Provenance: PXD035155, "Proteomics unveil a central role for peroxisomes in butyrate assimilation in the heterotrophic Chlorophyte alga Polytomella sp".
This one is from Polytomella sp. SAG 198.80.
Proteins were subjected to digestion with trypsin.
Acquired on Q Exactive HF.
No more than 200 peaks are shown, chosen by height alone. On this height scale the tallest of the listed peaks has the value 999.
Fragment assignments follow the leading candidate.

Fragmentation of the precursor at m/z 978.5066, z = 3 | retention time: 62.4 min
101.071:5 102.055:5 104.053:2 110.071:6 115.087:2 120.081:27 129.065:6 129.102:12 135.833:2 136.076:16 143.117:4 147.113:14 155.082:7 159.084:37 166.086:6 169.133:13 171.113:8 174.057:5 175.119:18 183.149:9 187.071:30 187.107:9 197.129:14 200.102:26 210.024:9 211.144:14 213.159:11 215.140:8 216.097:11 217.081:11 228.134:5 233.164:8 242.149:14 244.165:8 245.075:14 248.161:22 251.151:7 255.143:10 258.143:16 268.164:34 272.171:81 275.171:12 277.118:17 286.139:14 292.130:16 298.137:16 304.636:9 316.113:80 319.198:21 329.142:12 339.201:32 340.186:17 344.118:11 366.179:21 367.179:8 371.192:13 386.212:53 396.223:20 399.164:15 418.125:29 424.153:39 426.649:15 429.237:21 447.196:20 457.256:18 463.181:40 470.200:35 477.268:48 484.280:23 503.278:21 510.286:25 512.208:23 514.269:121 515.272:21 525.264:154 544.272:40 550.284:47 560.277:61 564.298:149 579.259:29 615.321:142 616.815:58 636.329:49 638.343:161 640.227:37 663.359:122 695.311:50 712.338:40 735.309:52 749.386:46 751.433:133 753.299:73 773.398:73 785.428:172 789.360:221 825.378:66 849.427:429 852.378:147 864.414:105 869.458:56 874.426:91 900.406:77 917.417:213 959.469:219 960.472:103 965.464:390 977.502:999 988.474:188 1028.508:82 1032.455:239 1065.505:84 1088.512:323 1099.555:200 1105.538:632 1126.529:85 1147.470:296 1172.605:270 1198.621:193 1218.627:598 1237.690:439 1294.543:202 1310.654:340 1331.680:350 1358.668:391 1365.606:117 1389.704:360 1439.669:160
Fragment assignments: y1 at 147.113 | y2 at 248.161 | y3 at 319.198 | y5 at 477.268 | y6 at 564.298 | y7 at 663.359 | y9 at 849.427 | y11 at 1105.538 | y12 at 1218.627 | b2 at 213.159 | b4 at 429.237 | b5 at 560.277 | b7 at 852.378 | b8 at 965.464 | y1-H2O at 129.102 | y4-NH3^2 at 187.107 | y10-H2O at 959.469 | y11-NH3 at 1088.512 | y11-H2O^2 at 544.272 | AAG internal at 200.102 | VAA internal at 242.149 | PVA internal at 268.164 | GEV internal at 286.139 | AAGE internal at 329.142 | PVAA internal at 339.201 | EIP internal at 340.186 | AGEI internal at 371.192 | PVAAG internal at 396.223 | EMY internal at 424.153 | PVAAGE internal at 525.264 | Q immonium at 101.071 | E immonium at 102.055 | M immonium at 104.053 | Y immonium at 136.076 | y10-H2O M+1 at 960.472
Proposed peptide: IVSEMYEIPVAAGEILIQQGEVSSAATK (0.99)
Chemical formula: C129H213N31O44S
Precursor error: -4.2 ppm
Explained intensity: 32%
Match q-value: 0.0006
Order taken from the database: I1-V2, S3-E4, Y6-E7, P9-L16, G20-E21, S24-A25